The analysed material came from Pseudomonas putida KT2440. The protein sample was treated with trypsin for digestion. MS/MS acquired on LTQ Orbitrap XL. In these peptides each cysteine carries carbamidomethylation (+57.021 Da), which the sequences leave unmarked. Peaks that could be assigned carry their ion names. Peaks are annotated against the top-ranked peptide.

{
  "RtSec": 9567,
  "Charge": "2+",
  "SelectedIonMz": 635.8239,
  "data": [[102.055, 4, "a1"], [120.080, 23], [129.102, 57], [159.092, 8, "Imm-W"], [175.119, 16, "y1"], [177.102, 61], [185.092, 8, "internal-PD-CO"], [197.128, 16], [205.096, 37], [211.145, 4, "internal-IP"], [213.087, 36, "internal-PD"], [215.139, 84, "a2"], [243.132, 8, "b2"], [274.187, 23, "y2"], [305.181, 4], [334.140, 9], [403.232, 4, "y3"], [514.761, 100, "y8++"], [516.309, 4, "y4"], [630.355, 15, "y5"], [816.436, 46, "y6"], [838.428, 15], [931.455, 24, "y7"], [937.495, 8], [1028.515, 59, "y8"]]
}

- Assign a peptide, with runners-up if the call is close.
  1) EIPDWNIEVR (secure)

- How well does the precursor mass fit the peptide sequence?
  The calculated m/z is 635.8250, so the error is -1.7 ppm.

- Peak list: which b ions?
  b2.

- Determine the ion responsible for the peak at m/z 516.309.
  The identity of the m/z 516.309 peak is y4: the last 4 residues (IEVR), charge 1+.

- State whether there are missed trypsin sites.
  It has none.